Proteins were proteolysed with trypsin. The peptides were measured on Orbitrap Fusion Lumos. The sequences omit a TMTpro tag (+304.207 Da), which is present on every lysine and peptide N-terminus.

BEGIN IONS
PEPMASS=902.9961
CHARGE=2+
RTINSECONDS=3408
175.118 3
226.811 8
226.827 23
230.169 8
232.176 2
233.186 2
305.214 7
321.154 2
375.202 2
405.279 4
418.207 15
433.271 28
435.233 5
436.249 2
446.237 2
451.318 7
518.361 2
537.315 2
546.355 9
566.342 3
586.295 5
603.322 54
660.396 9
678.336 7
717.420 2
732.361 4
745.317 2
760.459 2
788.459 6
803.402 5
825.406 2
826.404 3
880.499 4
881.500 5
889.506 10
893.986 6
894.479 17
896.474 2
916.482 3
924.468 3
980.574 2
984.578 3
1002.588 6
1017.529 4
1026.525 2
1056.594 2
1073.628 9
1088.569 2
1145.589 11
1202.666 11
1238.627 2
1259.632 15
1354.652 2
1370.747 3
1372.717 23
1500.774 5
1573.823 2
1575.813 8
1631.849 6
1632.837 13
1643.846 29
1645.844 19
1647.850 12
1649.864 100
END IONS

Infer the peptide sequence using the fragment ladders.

In neutral form, the 2+ precursor at m/z 902.9961 has a mass of 1803.978 Da.

Beginning at water plus a proton (19.018), read the y ions from the C-terminus:
y1 175.118: +156.100 = R
y3 435.233: +260.115 = maybe L/I + M(+15.99), or P + Y; order not shown
y5 603.322: +168.089 = maybe A + P; order not shown
y6 732.361: +129.039 = E
y7 803.402: +71.041 = A
y8 916.482: +113.080 = L/I
y9 1017.529: +101.047 = T
y10 1088.569: +71.040 = A
y11 1145.589: +57.020 = G
y12 1259.632: +114.043 = N
y13 1372.717: +113.085 = L/I
Interval from the last y ion to the full peptide (MH+): 432.27 = Q with the terminal +304.21

Start at 1.007 (a proton) and follow the b series from the N-terminus:
b1 433.271: +432.264 = Q with the terminal +304.21
b2 546.355: +113.084 = L/I
b3 660.396: +114.041 = N
b4 717.420: +57.024 = G
b5 788.459: +71.039 = A
b6 889.506: +101.047 = T
b7 1002.588: +113.082 = L/I
b8 1073.628: +71.040 = A
b9 1202.666: +129.038 = E
b11 1370.747: +168.081 = maybe A + P; order not shown
The gap from the last b ion to the whole peptide (MH+, less water) is 416.23, which corresponds to an open gap

Putting the steps together: QLNGATLAE<168.081><260.115>R. This is not a full sequence. Mass does not tell L from I, so L stands for either.

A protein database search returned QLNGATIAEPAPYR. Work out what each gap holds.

- PA: calculated 168.090, observed 168.081
- PY: calculated 260.116, observed 260.115
The whole peptide comes to 1803.980 Da, against 1803.978 measured.

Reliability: 0.99
Assignments: 175.118 -> y1 | 305.214 -> tag ion | 321.154 -> y2-NH3 | 405.279 -> a1 | 418.207 -> y3-NH3 | 433.271 -> b1 | 435.233 -> y3 | 518.361 -> a2 | 546.355 -> b2 | 586.295 -> y5-NH3 | 603.322 -> y5 | 660.396 -> b3 | 717.420 -> b4 | 732.361 -> y6 | 760.459 -> a5 | 788.459 -> b5 | 803.402 -> y7 | 889.506 -> b6 | 893.986 -> prec-H2O^2+ | 894.479 -> prec-NH3^2+ | 916.482 -> y8 | 984.578 -> b7-H2O | 1002.588 -> b7 | 1017.529 -> y9 | 1056.594 -> b8-NH3 | 1073.628 -> b8 | 1088.569 -> y10 | 1145.589 -> y11 | 1202.666 -> b9 | 1259.632 -> y12 | 1370.747 -> b11 | 1372.717 -> y13
Probably co-isolated: GSNDFVTNVDK [z=2] - 451.318 -> y1 | 566.342 -> y2 | 678.336 -> b4 | 825.406 -> b5 | 880.499 -> y5 | 924.468 -> b6 | 1238.627 -> b9